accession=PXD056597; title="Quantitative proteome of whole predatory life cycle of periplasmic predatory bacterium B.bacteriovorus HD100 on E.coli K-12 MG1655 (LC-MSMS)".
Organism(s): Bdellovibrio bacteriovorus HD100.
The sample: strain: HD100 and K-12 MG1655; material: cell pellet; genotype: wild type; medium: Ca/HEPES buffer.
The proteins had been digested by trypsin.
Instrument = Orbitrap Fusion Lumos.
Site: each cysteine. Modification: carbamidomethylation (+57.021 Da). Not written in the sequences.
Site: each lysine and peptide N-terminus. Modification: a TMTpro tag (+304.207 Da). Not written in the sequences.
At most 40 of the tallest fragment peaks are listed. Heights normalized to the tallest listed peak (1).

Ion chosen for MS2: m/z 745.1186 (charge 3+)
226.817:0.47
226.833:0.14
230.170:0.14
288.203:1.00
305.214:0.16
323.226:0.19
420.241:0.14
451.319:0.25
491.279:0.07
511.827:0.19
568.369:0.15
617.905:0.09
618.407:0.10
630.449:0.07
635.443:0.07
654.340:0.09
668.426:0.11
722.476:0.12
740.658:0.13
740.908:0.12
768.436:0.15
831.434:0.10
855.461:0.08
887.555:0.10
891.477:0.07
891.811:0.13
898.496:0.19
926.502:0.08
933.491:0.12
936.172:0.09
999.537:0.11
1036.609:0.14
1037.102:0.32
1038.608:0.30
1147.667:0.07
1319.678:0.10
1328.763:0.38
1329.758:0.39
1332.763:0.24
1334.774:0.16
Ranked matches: {"KVGEIVTPISSIPER": "fairly high, 90%"}
Calculated mass: 2232.3339 Da | Error: +0.0 ppm | Intensity explained: 16% | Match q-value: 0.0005 | From protein: Mg2+ and Co2+ transporter (corB, Q6MP82) | Measured neutral mass: 2232.334 Da | Order not shown by the fragments: K1-E4, P8-R15
Annotation:
226.817:0.47 = ?
226.833:0.14 = ?
230.170:0.14 = ?
288.203:1.00 = ?
305.214:0.16 = tag ion
323.226:0.19 = ?
420.241:0.14 = ?
451.319:0.25 = ?
491.279:0.07 = ?
511.827:0.19 = b4++
568.369:0.15 = b5++
617.905:0.09 = b6++
618.407:0.10 = b6++ M+1
630.449:0.07 = ?
635.443:0.07 = ?
654.340:0.09 = ?
668.426:0.11 = b7++
722.476:0.12 = ?
740.658:0.13 = ?
740.908:0.12 = ?
768.436:0.15 = ?
831.434:0.10 = ?
855.461:0.08 = ?
887.555:0.10 = ?
891.477:0.07 = ?
891.811:0.13 = ?
898.496:0.19 = y8
926.502:0.08 = ?
933.491:0.12 = ?
936.172:0.09 = ?
999.537:0.11 = y9
1036.609:0.14 = ?
1037.102:0.32 = ?
1038.608:0.30 = ?
1147.667:0.07 = ?
1319.678:0.10 = ?
1328.763:0.38 = ?
1329.758:0.39 = ?
1332.763:0.24 = ?
1334.774:0.16 = ?
Likely co-fragmented peptide: LLVQEPYHAITTDK [z=3] - y1 451.319, b3 630.449, y4 768.436, b5 887.555, b7 1147.667